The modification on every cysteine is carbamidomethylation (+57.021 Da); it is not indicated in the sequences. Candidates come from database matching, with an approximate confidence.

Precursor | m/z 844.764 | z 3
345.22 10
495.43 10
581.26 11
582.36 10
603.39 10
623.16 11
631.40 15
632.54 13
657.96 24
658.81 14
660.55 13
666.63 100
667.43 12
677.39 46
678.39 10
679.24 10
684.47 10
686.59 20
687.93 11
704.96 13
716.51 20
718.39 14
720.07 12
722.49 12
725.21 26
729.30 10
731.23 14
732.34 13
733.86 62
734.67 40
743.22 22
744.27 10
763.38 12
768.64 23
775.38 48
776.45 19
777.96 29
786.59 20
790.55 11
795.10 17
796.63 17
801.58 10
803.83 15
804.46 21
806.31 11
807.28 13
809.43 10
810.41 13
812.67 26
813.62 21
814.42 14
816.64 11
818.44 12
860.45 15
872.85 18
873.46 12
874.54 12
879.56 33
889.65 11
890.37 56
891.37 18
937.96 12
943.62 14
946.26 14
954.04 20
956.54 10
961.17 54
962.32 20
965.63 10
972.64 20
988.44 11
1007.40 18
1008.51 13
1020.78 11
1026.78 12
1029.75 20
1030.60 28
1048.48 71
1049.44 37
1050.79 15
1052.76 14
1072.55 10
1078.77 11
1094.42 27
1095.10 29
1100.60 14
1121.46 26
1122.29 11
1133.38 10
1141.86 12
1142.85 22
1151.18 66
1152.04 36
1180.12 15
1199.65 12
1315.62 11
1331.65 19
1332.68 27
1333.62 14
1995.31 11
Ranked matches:
1. KVTSTENIVQVATISAN[+0.9840]GDEELGR 99%
Modifications: deamidation on N17
Matched intensity: 35%
Measured neutral mass: 2531.270 Da
Residues the ladder does not order: K1-I8, A12-T13, G23-R24
Peak assignments:
y(3)	345.22
y(5)	603.39
b(13)-H2O++	677.39
b(13)++	686.59
y(6)	718.39
b(14)-H2O++	733.86
b(14)++ or b(7)-NH3	743.22
y(7)	775.38
y(7) iso1	776.45
b(15)++	786.59
b(8)	873.46
b(17)++	879.56
y(8)	890.37
y(8) iso1	891.37
b(19)-H2O++	956.54
y(9)	961.17
y(9) iso1	962.32
b(19)++	965.63
b(9)	972.64
y(10)	1048.48
y(10) iso1	1049.44
b(10)	1100.60
b(22)++	1151.18
b(11)	1199.65

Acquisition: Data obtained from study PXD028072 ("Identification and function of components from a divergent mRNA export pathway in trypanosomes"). This one is from Trypanosoma cruzi Dm28c. Conditions of this sample: strain: Dm28c; treatment: pull-down bait TcSub2. Digestion protease: trypsin. Recorded on LTQ Orbitrap XL ETD. Expect fragment mass errors of up to 0.5 m/z.